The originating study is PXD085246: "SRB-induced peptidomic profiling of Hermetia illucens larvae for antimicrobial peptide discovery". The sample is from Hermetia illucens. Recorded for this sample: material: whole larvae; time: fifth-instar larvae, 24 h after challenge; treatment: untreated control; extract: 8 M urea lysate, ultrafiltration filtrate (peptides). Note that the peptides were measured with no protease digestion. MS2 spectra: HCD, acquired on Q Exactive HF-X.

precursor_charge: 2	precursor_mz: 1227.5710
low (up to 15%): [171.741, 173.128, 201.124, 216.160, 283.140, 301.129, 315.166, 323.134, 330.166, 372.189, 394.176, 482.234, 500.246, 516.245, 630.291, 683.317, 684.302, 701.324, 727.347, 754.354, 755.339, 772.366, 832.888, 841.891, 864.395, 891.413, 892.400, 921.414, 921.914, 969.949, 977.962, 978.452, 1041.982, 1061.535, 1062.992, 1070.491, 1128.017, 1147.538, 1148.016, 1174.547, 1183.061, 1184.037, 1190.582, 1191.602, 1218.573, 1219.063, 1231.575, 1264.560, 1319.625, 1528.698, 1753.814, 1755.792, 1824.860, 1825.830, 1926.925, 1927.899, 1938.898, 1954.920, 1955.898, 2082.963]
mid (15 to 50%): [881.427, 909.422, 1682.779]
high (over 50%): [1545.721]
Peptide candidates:
  SLEWNAAHPEEEREYIQGPGAA (near certain)
Molecular formula: C107H156N30O37
Calculated monoisotopic mass: 2453.1248 Da
Backbone bonds with an ion: 16 of 21
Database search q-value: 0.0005
Source protein: Uncharacterized protein (HERILL_LOCUS13162, A0A7R8V0P4)
Organism: Hermetia illucens
Observed mass: 2453.127 Da
Order taken from the database: S1-L2, P9-E10, R13-Y15, P19-G20
Peaks accounted for: 173.128 a2 | 201.124 b2 | 283.140 internal-QGP | 301.129 internal-WN | 315.166 y4 | 330.166 b3 | 372.189 y5 | 500.246 y6 | 516.245 b4 | 630.291 b5 | 683.317 b6-H2O | 684.302 b6-NH3 | 701.324 b6 | 754.354 b7-H2O | 755.339 b7-NH3 | 772.366 b7 | 832.888 y15-H2O²⁺ | 841.891 y15²⁺ | 881.427 a8 | 891.413 b8-H2O | 892.400 b8-NH3 | 909.422 b8 | 921.414 b15²⁺ | 921.914 b15²⁺ iso1 | 969.949 y18²⁺ | 977.962 b16²⁺ | 1041.982 b17²⁺ | 1061.535 y10 | 1062.992 y19²⁺ | 1070.491 b18²⁺ | 1147.538 b20²⁺ | 1174.547 b21-NH3²⁺ | 1183.061 b21²⁺ | 1190.582 y11 | 1218.573 p-H2O²⁺ | 1219.063 p-NH3²⁺ | 1264.560 b11 | 1319.625 y12 | 1528.698 y14-NH3 | 1545.721 y14 | 1682.779 y15 | 1753.814 y16 | 1824.860 y17 | 1938.898 y18 | 1954.920 b16 | 2082.963 b17